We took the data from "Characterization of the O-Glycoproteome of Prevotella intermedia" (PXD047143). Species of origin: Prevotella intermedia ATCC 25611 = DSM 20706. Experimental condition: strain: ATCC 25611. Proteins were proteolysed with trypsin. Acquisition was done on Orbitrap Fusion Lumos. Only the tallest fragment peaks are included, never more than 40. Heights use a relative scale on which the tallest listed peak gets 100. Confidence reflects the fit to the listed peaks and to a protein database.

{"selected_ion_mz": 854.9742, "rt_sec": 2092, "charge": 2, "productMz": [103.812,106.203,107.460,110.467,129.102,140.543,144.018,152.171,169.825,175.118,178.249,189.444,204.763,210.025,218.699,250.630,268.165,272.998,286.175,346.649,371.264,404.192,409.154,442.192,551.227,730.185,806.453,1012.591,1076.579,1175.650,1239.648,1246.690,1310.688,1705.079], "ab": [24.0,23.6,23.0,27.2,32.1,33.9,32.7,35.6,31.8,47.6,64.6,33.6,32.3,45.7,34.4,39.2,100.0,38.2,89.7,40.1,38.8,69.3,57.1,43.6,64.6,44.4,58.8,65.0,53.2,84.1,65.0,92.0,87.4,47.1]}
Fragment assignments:
175.12  y1
806.45  y7
1076.58  y10
1239.65  y11
1310.69  y12
286.18  b3
1012.59  y10-CH4SO
1175.65  y11-CH4SO
1246.69  y12-CH4SO
268.17  b3-H2O
Likeliest peptide: ITAIAYNGVLAAM[Oxidation]TKR (confidence 0.90)
Formula: C75H129N21O22S; Mass error: -0.2 ppm; Explained intensity: 44%; Bonds covered: 6 of 15; Measured neutral mass: 1707.934 Da; Residues the ladder does not order: I1-A3, N7-V9, L10-K15